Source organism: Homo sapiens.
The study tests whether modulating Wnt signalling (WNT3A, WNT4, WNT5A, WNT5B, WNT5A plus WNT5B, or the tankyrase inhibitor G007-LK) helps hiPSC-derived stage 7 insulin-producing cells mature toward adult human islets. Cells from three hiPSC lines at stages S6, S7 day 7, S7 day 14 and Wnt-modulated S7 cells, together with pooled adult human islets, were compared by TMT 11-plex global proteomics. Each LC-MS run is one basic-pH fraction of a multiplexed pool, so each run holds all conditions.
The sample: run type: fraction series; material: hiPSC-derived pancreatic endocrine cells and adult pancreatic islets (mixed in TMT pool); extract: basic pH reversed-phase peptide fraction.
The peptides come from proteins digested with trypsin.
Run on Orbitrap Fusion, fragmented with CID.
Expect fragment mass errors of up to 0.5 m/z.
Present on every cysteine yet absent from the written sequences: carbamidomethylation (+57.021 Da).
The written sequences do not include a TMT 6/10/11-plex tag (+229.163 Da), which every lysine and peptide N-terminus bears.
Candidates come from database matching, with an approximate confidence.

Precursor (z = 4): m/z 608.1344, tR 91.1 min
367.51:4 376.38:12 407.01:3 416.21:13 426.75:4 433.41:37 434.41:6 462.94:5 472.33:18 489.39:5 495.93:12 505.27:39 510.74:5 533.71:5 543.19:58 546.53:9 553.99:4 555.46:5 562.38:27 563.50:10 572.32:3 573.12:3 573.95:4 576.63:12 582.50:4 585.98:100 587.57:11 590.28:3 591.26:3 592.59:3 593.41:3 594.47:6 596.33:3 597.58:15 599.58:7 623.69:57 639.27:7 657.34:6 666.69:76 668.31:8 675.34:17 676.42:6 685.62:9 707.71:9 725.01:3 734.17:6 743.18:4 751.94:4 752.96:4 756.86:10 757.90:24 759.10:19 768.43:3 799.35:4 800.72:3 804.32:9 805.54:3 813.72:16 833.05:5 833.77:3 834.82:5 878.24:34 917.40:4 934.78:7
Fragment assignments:
mz,ion
376.38,y1+ +K
433.41,y2+ +G
562.38,y3+ +E
675.34,y4+ +L
804.32,y5+ +E
917.40,y6+ +L
707.71,b7++
472.33,b7+++
756.86,b8++ +V
505.27,b8+++
813.72,b9++ +L
878.24,b10++ +E
585.98,b10+++
666.69,b12+++ +LE
685.62,b13+++ +G
416.21,y2-NH3+
623.69,b5++ or b11+++
434.41,y2+ isotope
563.50,y3+ isotope
676.42,y4+ isotope
Candidate peptides: {"ATKKEPAVLELEGK": "99%"}
Modifications: only the fixed ones
Chemical formula: C99[13C]16H197N21[15N]4O30
Calculated monoisotopic mass: 2428.5076 Da
Precursor mass error: +0.4 ppm
Intensity explained: 62%
Bond coverage: 7 of 13
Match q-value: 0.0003
Protein match: Adenylyl cyclase-associated protein 1 (CAP1, Q01518)
Position in protein: 314-327
Observed mass: 2428.508 Da